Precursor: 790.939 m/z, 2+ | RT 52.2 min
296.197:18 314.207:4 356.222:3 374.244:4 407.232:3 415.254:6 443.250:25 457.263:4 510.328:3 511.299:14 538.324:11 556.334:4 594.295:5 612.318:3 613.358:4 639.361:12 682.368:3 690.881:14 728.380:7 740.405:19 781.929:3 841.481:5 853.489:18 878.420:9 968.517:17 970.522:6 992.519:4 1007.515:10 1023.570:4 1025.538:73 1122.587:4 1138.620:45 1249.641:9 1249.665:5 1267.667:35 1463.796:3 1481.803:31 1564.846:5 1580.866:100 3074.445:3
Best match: VTIELGDLTQHNLK
Est. probability: 99%
Molecular formula: C69H117N19O23 | Bonds covered: 11 of 13 | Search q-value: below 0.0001 | Measured neutral mass: 1579.863 Da | Residues the ladder does not order: N12-K14
Peak identities:
296.197 18 b3-H2O
314.207 4 b3
356.222 3 n/a
374.244 4 y3
407.232 3 n/a
415.254 6 a4
443.250 25 b4
457.263 4 int(TIEL)
510.328 3 n/a
511.299 14 y4
538.324 11 b5-H2O
556.334 4 b5
594.295 5 n/a
612.318 3 n/a
613.358 4 b6
639.361 12 y5
682.368 3 y12-NH3++
690.881 14 y12++
728.380 7 b7
740.405 19 y6
781.929 3 precursor-H2O++
841.481 5 n/a
853.489 18 y7
878.420 9 n/a
968.517 17 y8
970.522 6 n/a
992.519 4 n/a
1007.515 10 y9-H2O
1023.570 4 n/a
1025.538 73 y9
1122.587 4 n/a
1138.620 45 y10
1249.641 9 n/a
1249.665 5 y11-H2O
1267.667 35 y11
1463.796 3 y13-H2O
1481.803 31 y13
1564.846 5 n/a
1580.866 100 precursor
3074.445 3 n/a

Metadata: In terms of species, the sample is from Adineta vaga. Digestion protease: trypsin. Instrument = timsTOF Pro.